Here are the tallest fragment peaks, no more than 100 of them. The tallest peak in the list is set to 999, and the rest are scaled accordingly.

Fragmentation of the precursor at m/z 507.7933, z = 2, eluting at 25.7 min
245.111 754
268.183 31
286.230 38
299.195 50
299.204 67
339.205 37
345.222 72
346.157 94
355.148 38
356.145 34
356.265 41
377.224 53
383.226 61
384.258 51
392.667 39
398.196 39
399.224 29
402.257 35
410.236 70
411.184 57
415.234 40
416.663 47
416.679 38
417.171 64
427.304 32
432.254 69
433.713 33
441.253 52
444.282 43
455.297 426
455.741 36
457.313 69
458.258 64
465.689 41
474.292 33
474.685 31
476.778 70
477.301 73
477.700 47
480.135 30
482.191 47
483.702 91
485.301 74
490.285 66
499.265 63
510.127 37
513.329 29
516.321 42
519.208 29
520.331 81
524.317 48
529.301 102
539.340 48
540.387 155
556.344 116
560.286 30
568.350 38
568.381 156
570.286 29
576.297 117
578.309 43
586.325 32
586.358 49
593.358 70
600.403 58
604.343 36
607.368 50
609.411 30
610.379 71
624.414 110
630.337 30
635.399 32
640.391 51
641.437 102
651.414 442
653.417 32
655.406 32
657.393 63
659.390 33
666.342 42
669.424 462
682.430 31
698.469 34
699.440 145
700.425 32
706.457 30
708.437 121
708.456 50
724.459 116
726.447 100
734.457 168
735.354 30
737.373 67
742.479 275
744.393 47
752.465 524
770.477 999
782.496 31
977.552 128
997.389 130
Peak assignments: y2 +PE (245.111); y3 +T (346.157); y5 +LT (560.286); b4 (384.258); b5 +A (455.297); b6 +L (568.381); b7 +T (669.424); b8 +T (770.477); b7-18 (651.414); b8-18 (752.465); b8-17^2 (377.224); a4 (356.265); a8 (742.479)
Call: KLAAALTTPE
Probability: 0.98
PTMs: none | Theoretical neutral mass: 1013.5757 Da | Mass error: -3.6 ppm | Share of listed intensity explained: 46% | Protein match: Lipoprotein (CCNA_02747, A0A0H3CD03) | Protein's organism: Caulobacter vibrioides | Observed mass: 1013.572 Da | Stretches of unproven order: K1-A4, P9-E10

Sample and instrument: organism=Caulobacter vibrioides NA1000. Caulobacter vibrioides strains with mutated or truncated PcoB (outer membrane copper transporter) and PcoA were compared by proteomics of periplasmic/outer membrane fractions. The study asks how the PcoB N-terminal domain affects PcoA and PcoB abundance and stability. Conditions of this sample: strain: NA1000; medium: PYE. Proteolysis: trypsin. Instrument: timsTOF Pro.